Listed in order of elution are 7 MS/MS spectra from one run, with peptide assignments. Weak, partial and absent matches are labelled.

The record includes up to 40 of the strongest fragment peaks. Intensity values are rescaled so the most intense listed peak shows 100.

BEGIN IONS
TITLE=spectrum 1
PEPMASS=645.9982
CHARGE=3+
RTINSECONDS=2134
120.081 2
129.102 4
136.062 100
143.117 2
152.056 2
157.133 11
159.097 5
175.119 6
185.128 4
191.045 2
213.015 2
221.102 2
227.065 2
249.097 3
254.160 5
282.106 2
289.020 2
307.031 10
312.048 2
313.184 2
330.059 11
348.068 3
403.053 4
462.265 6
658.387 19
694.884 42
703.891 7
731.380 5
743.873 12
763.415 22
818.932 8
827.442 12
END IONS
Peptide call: ALQHPRPVPDS(+79.97)PVSVTR [0.90]
Formula: C81H135N26O27P
Precursor error: +0.0 ppm
Bonds covered: 6 of 16
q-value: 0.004
From protein: Solute carrier family 26 member 6 (SLC26A6, Q9BXS9)
Organism: Homo sapiens
Precursor neutral mass: 1934.973 Da
Annotation:
- 175.119: y1
- 462.265: y4
- 658.387: y6
- 743.873: y13 2+
- 185.128: b2
- 313.184: b3
- 694.884: y13-H3PO4 2+
- 763.415: y14-H3PO4 2+
- 827.442: y15-H3PO4 2+
- 157.133: a2
- 254.160: PR internal

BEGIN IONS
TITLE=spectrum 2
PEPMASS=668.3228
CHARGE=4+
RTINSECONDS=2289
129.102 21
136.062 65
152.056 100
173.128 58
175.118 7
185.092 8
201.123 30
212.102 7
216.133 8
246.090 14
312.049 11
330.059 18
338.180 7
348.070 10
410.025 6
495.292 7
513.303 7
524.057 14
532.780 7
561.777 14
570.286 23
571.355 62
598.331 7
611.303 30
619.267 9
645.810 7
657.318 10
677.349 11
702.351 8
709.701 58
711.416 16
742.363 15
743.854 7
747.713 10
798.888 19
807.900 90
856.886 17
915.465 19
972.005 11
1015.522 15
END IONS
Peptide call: SLMNPSLSKPNIS(+79.97)PSHSRPPGGSDK [0.90]
Formula: C109H181N34O40PS
Precursor error: -0.4 ppm
Bonds covered: 5 of 24
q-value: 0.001
From protein: Mediator of RNA polymerase II transcription subunit 1 (MED1, Q15648)
Organism: Homo sapiens
Precursor neutral mass: 2669.262 Da
Annotation:
- 657.318: y7
- 611.303: y12 2+
- 856.886: y16 2+
- 742.363: y21 3+
- 201.123: b2
- 129.102: y1-H2O
- 645.810: y13-H3PO4 2+
- 702.351: y14-H3PO4 2+
- 807.900: y16-H3PO4 2+
- 915.465: y18-H3PO4 2+
- 972.005: y19-H3PO4 2+
- 1015.522: y20-H3PO4 2+
- 173.128: a2
- 212.102: PGG internal
- 513.303: PSLSK internal

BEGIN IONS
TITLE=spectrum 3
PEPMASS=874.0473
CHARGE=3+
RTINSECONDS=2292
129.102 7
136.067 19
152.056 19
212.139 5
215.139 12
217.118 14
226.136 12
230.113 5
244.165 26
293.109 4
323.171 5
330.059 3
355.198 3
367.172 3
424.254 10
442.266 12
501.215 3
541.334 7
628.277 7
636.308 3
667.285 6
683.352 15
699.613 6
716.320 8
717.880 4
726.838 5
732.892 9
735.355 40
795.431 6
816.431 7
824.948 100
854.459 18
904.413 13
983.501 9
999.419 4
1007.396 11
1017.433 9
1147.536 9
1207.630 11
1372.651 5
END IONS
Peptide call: TQHSSLDQSS(+79.97)PPQSGVSTSYNHPV [0.35]; TQHS(+79.97)SLDQSSPPQSGVSTSYNHPV [0.25]; TQHSS(+79.97)LDQSSPPQSGVSTSYNHPV [0.20]; TQHSSLDQS(+79.97)SPPQSGVSTSYNHPV [0.10]
The doubt is over which residue is modified.
From protein: Histone deacetylase 4 (HDAC4, P56524)
Organism: Homo sapiens
Precursor neutral mass: 2619.120 Da
Annotation under the best match:
- 215.139: y2
- 904.413: y8
- 1147.536: y11
- 1372.651: y13
- 735.355: y14 2+
- 230.113: b2
- 367.172: b3
- 726.838: y14-NH3 2+
- 636.308: b6-H2O

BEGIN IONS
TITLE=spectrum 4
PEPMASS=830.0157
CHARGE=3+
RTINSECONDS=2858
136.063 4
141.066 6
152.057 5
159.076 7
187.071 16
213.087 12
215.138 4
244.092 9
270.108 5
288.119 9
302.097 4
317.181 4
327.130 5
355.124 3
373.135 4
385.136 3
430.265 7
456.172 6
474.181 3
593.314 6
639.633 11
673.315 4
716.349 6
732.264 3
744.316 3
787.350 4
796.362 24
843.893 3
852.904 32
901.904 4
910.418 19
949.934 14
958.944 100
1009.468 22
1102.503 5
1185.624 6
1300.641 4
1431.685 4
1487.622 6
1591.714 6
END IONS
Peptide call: ADGETPDIC(+57.02)MDNIRENEIS(+79.97)TK [0.65]; ADGETPDIC(+57.02)MDNIRENEIST(+79.97)K [0.35]
The doubt is over which residue is modified.
From protein: Protein EVI2B (EVI2B, P34910)
Organism: Homo sapiens
Precursor neutral mass: 2487.025 Da
Annotation under the best match:
- 187.071: b2
- 244.092: b3
- 373.135: b4
- 474.181: b5
- 317.181: y3-H3PO4
- 430.265: y4-H3PO4
- 1185.624: y10-H3PO4
- 593.314: y10-H3PO4 2+
- 1300.641: y11-H3PO4
- 1431.685: y12-H3PO4
- 716.349: y12-H3PO4 2+
- 1591.714: y13-H3PO4
- 796.362: y13-H3PO4 2+
- 852.904: y14-H3PO4 2+
- 910.418: y15-H3PO4 2+
- 958.944: y16-H3PO4 2+
- 1009.468: y17-H3PO4 2+
- 1102.503: y19-H3PO4 2+
- 355.124: b4-H2O
- 456.172: b5-H2O
- 159.076: a2
- 213.087: PD internal
- 270.108: GET-H2O internal
- 288.119: GET internal
- 302.097: DGE internal
- 732.264: PDIC(+57.02)MD internal

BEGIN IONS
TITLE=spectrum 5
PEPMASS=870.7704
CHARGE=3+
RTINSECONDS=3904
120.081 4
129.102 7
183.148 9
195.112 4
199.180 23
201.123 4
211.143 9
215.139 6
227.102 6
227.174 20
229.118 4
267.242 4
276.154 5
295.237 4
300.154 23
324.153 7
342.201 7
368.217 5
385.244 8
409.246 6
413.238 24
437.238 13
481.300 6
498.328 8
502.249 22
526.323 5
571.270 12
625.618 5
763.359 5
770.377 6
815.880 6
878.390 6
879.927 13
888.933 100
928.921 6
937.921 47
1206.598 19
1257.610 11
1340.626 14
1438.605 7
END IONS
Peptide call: LLADLPLPPELPGGDDLSKS(+79.97)PEEK [0.85]
Formula: C113H185N26O42P
Precursor error: +0.6 ppm
Bonds covered: 7 of 23
From protein: Cyclin-dependent kinase 13 (CDK13, Q14004)
Organism: Homo sapiens
Precursor neutral mass: 2609.289 Da
Annotation:
- 276.154: y2
- 502.249: y4
- 1438.605: y13
- 937.921: y17 2+
- 227.174: b2
- 413.238: b4
- 526.323: b5
- 129.102: y1-H2O
- 571.270: y5-H3PO4
- 1340.626: y13-H3PO4
- 888.933: y17-H3PO4 2+
- 928.921: y17-H2O 2+
- 199.180: a2
- 385.244: a4
- 498.328: a5
- 183.148: LP-CO internal
- 195.112: PP internal
- 201.123: LS internal
- 211.143: LP internal
- 227.102: PE internal
- 229.118: DL internal
- 300.154: LAD internal
- 324.153: PPE internal
- 437.238: LPPE internal

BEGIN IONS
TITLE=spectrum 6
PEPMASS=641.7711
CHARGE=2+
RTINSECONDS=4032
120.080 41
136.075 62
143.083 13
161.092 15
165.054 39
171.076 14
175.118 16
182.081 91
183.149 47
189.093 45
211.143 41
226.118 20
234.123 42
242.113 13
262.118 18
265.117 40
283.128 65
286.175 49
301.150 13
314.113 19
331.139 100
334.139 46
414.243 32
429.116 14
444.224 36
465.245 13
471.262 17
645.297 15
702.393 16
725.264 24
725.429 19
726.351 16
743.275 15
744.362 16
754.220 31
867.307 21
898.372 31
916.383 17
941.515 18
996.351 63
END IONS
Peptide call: NFS(+79.97)INSVASTY [0.99]
Formula: C53H80N13O22P
Precursor error: -0.2 ppm
Bonds covered: 5 of 10
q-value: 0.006
From protein: Protein regulator of cytokinesis 1 (PRC1, O43663)
Organism: Homo sapiens
Precursor neutral mass: 1281.528 Da
Annotation:
- 182.081: y1
- 283.128: y2
- 262.118: b2
- 429.116: b3
- 743.275: b6
- 265.117: y2-H2O
- 331.139: b3-H3PO4
- 444.224: b4-H3PO4
- 645.297: b6-H3PO4
- 725.264: b6-H2O
- 744.362: b7-H3PO4
- 234.123: a2
- 301.150: NSV internal
- 120.080: imm F
- 136.075: imm Y

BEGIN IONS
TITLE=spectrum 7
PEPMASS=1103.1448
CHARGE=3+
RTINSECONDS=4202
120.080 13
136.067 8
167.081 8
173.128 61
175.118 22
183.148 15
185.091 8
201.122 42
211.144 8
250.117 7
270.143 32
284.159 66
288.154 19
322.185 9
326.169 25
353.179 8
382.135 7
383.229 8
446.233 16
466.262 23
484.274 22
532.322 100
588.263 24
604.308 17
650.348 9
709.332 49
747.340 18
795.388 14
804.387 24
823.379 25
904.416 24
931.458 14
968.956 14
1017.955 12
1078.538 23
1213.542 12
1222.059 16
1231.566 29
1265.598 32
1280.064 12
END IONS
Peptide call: TVSLT(+79.97)PS(+79.97)PTTQVETPDLVDHDNTS(+79.97)PLFR [0.70]; TVSLT(+79.97)PS(+79.97)PTTQVETPDLVDHDNT(+79.97)SPLFR [0.05]
The doubt is over which residue is modified.
Precursor neutral mass: 3306.413 Da
Annotation under the best match:
- 175.118: y1
- 322.185: y2
- 532.322: y4
- 747.340: y12 2+
- 1017.955: y17 2+
- 1231.566: y21 2+
- 201.122: b2
- 288.154: b3
- 931.458: y8-H3PO4
- 804.387: y14-H3PO4 2+
- 270.143: b3-H2O
- 383.229: b4-H2O
- 484.274: b5-H3PO4
- 173.128: a2
- 183.148: PL-CO internal
- 211.144: PL internal
- 326.169: PDL internal
- 382.135: SLT(+79.97) internal
- 120.080: imm F

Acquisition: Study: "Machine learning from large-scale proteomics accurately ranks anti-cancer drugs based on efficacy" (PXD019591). Organism: Homo sapiens. Proteomic and phosphoproteomic profiling of a panel of AML, esophageal and hepatocellular carcinoma cell lines, each grown in three independent cultures, to train a machine learning model that ranks anti-cancer drugs by efficacy. Runs are basal profiles without drug treatment. Urea lysis, trypsin digestion, Oasis HLB desalting, TiO2 phosphopeptide enrichment; LC-MS/MS on Dionex UltiMate 3000 with Q Exactive Plus, 60 min gradient, data-dependent HCD acquisition. Recorded for this sample: material: cancer cell line. Proteins were subjected to digestion with trypsin. Measured on Q Exactive Plus.